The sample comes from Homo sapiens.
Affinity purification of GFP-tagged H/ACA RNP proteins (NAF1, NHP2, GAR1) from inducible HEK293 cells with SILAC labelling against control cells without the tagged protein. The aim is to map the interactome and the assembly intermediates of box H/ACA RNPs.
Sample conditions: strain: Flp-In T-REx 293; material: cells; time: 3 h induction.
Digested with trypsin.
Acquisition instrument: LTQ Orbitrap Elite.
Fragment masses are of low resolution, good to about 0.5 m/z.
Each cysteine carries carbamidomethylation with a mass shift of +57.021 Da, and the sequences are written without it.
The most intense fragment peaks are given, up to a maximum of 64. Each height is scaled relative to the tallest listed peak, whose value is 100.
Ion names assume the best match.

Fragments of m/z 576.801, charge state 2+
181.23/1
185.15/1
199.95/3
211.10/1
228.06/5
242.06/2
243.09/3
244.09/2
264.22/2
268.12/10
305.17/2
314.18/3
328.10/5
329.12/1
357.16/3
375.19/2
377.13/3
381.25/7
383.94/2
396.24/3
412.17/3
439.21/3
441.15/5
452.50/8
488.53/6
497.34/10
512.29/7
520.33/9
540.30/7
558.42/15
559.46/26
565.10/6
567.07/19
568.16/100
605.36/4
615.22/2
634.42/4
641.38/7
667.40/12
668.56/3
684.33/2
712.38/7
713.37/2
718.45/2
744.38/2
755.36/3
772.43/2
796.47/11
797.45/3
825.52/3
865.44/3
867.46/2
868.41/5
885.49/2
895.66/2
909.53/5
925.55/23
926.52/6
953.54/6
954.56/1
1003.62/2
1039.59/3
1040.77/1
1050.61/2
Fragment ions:
y2 +SR[Label:13C(6)]	268.12
y3 +I	381.25
y4 +A	452.50
y6 +NT	667.40
y7 +E	796.47
y8 +E	925.55
y9 +N	1039.59
y9²⁺	520.33
b2 +IN	228.06
b3 +E	357.16
b7	772.43
b8 +I	885.49
b7-NH3	755.36
b8-H2O	867.46
b8-NH3	868.41
a7	744.38
precursor-H2O²⁺	568.16
y6 isotope	668.56
y7 isotope	797.45
y8 isotope	926.52
y9 isotope	1040.77
Best hit: INEENTAISR[Label:13C(6)]
Match probability: 0.99
Mods: a heavy SILAC label on R10
Intensity explained: 53%
Backbone bonds with an ion: 7 of 9
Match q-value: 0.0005
Measured neutral mass: 1151.587 Da